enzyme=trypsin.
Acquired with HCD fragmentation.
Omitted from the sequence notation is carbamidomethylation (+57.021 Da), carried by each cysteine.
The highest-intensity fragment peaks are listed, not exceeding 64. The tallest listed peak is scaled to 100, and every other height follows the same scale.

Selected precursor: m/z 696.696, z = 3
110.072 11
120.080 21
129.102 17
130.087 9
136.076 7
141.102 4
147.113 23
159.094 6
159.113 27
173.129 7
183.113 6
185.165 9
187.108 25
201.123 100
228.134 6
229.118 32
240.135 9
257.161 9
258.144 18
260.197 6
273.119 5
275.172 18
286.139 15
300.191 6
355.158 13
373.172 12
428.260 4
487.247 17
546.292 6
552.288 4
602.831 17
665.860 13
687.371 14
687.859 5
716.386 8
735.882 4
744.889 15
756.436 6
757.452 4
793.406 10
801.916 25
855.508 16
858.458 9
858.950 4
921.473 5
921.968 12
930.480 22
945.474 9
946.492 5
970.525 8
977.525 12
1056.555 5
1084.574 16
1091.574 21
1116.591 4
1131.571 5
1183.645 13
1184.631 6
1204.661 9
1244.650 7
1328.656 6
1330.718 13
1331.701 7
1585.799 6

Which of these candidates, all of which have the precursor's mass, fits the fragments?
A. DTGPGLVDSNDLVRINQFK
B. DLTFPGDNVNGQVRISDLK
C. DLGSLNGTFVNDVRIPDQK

C, peptide DLGSLNGTFVNDVRIPDQK. Looking at matched b and y ions, we get 1 for A, 4 for B and 19 for C.

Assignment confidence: 99%
Ion assignments:
120.08 → imm(F)
129.10 → y1-H2O
130.09 → y1-NH3
147.11 → y1
201.12 → a2
228.13 → internal LN
229.12 → b2
257.16 → y2-H2O
258.14 → a3
273.12 → internal NGT
275.17 → y2
286.14 → b3
355.16 → b4-H2O
373.17 → b4
428.26 → y7++
487.25 → y4
665.86 → y11++
716.39 → y12++
735.88 → b14-H2O++
744.89 → b14++
756.44 → y6
793.41 → y14-NH3++
801.92 → y14++
855.51 → y7
858.46 → y15++
921.47 → y17-H2O++
921.97 → y17-NH3++
930.48 → y17++
970.53 → y8
1084.57 → y9
1183.65 → y10
1330.72 → y11
1585.80 → y14-NH3